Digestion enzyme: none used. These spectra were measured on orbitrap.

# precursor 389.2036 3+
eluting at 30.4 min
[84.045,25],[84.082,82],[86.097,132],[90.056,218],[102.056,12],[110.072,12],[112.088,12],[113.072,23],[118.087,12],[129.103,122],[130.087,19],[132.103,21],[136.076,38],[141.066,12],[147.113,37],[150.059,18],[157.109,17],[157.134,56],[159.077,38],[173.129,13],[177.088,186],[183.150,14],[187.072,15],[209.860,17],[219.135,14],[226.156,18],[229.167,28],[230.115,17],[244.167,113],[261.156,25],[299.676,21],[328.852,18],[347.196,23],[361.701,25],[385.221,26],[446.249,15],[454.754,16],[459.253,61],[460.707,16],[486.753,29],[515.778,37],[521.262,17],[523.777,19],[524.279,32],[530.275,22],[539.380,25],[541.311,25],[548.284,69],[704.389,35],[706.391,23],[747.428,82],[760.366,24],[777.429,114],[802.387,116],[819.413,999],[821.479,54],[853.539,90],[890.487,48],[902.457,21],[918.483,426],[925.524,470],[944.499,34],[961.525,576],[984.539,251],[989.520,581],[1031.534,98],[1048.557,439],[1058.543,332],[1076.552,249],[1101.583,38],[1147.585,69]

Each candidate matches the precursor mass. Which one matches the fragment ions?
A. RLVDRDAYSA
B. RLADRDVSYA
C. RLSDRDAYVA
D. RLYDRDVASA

Option D: RLYDRDVASA. Matched b and y ions: 4 for A, 2 for B, 2 for C and 9 for D.

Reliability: 99%
Labelled peaks: y1 +A = 90.06 | y2 +S = 177.09 | y4 +VA = 347.20 | b4 = 548.28 | b5 +R = 704.39 | b6 +D = 819.41 | b7 +V = 918.48 | b8 +A = 989.52 | b9 +S = 1076.55 | y2-H2O = 159.08 | y3-H2O = 230.12 | b4-H2O = 530.28 | b6-NH3 = 802.39 | b8-NH3 2+ = 486.75 | b9-H2O = 1058.54 | a7 = 890.49 | a8 = 961.53 | a9 = 1048.56 | imm L/I = 86.10 | imm R-NH3 = 112.09 | imm Y = 136.08